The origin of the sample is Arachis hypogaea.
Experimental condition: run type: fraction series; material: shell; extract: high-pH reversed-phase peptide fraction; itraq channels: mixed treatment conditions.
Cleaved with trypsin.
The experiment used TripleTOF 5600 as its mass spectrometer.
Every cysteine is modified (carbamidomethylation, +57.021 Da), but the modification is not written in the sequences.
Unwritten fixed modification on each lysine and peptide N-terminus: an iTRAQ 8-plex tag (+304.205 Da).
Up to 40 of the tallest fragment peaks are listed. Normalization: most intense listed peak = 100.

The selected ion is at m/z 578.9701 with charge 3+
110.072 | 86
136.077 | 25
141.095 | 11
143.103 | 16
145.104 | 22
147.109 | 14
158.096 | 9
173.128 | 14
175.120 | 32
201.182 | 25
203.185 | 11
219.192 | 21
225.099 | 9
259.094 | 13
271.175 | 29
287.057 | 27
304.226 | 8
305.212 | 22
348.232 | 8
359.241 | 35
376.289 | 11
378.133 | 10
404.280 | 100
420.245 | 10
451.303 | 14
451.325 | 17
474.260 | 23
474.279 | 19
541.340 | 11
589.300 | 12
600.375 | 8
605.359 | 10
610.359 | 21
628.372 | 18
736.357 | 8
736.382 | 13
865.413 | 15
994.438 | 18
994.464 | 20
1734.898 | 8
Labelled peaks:
| m/z | ion |
|---|---|
| 175.120 | y1 |
| 359.241 | y3 |
| 474.260 | y4 |
| 589.300 | y5 |
| 736.357 | y6 |
| 865.413 | y7 |
| 994.438 | y8 |
| 404.280 | b1 |
| 541.340 | b2 |
| 271.175 | b2 2+ |
| 628.372 | b3 |
| 610.359 | b3-H2O |
| 376.289 | a1 |
| 600.375 | a3 |
| 1734.898 | precursor |
| 225.099 | internal-HS |
| 259.094 | internal-EE |
| 110.072 | imm. H |
| 305.212 | tag ion |
Peptide: VHSIEEFDDALR, 0.99
Monoisotopic mass: 1733.8891 Da
Precursor mass error: -0.4 ppm
Explained intensity: 60%
Backbone bonds with an ion: 10 of 11
Neutral mass: 1733.888 Da
Order not shown by the fragments: A10-L11